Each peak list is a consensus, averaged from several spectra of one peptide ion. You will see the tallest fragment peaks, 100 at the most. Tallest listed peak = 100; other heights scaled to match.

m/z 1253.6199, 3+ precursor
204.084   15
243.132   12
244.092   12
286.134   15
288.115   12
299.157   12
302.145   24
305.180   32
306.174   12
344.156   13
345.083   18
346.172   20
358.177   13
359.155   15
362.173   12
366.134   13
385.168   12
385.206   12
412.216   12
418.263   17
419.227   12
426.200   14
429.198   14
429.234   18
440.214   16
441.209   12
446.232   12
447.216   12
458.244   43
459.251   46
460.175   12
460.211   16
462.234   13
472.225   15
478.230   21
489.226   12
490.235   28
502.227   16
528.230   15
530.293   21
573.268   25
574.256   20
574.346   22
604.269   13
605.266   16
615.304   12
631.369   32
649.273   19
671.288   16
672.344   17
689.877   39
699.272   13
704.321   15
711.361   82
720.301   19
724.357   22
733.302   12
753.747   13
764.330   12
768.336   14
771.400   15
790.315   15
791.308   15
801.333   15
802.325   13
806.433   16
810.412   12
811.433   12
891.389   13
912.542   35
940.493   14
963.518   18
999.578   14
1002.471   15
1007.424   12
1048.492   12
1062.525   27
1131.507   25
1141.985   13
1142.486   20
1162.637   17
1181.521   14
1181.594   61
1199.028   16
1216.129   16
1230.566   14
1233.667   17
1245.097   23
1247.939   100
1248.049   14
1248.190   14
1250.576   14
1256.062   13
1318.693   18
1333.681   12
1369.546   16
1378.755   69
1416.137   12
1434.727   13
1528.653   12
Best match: C[Carbamidomethyl]RFEVDLVEVC[Carbamidomethyl]HPNNC[Carbamidomethyl]NVGLLAYSPLAGGVLTGK
Est. probability: 0.90
Modified residues: carbamidomethylation on C1, carbamidomethylation on C11 and carbamidomethylation on C16; Formula: C163H260N46O50S3; Explained intensity: 24%; Bond coverage: 9 of 33; Stretches of unproven order: C1-C11, H12-L21, P25-A27, G29-V30, T32-K34
Peak annotations:
* 305.180 = y3
* 418.263 = y4
* 574.346 = y6
* 615.304 = b10-H2O(2+)
* 631.369 = y7
* 699.272 = internal PNNC[Carbamidomethyl]NV
* 704.321 = b11(2+)
* 764.330 = b12-NH3(2+)
* 790.315 = b6-NH3
* 791.308 = b6-NH3 13C
* 912.542 = y10
* 999.578 = y11
* 1002.471 = b8-NH3
* 1131.507 = b9-NH3
* 1141.985 = b19-NH3(2+)
* 1142.486 = b19-NH3(2+) 13C
* 1162.637 = y12
* 1230.566 = b10-NH3
* 1233.667 = y13
* 1247.939 = parent-NH3(3+)

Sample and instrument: Sample organism: Zea mays. Acquired with CID fragmentation.